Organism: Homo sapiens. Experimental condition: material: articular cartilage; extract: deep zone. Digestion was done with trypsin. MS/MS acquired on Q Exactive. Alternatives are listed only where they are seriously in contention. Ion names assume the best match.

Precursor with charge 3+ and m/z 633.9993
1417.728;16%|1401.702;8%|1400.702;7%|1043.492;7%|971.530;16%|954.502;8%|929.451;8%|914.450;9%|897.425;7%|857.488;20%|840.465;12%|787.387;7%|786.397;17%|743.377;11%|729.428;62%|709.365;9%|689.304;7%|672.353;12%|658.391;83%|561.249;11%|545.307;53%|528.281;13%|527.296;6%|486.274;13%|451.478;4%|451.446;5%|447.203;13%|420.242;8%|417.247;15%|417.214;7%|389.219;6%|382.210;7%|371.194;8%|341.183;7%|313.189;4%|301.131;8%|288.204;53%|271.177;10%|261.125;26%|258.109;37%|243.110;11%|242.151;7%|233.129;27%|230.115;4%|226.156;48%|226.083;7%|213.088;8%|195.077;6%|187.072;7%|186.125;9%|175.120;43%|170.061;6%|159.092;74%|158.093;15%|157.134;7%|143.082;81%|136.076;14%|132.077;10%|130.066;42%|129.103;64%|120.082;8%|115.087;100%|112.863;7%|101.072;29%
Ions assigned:
175.120  y1
288.204  y2
417.247  y3
545.307  y4
658.391  y5
729.428  y6
857.488  y7
971.530  y8
1417.728  y11
709.365  y11++
143.082  b2
258.109  b3
743.377  b7
929.451  b8
1043.492  b9
158.093  y1-NH3
271.177  y2-NH3
527.296  y4-H2O
528.281  y4-NH3
840.465  y7-NH3
420.242  y7-H2O++
954.502  y8-NH3
1400.702  y11-NH3
233.129  b5-H2O++
115.087  a2
230.115  a3
187.072  int(AD)
213.088  int(DP)
226.156  int(PK)
242.151  int(LQ)
243.110  int(NQ)
261.125  int(PY)
301.131  int(WN)
313.189  int(QAL)
341.183  int(DPK)
371.194  int(LQE)
389.219  int(KPY)
447.203  int(PYW)
486.274  int(PKPY)
561.249  int(PYWN)
672.353  int(PKPYW)
689.304  int(PYWNQ)
786.397  int(PKPYWN)
101.072  imm(Q)
136.076  imm(Y)
159.092  imm(W)
1401.702  y11-NH3 M+1
Shortlist:
  AADPKPYWNQALQELR 99%
Theoretical neutral mass: 1898.9639 Da
Termini: one end was not made by the enzyme
Stretches of unproven order: P4-K5, P6-Y7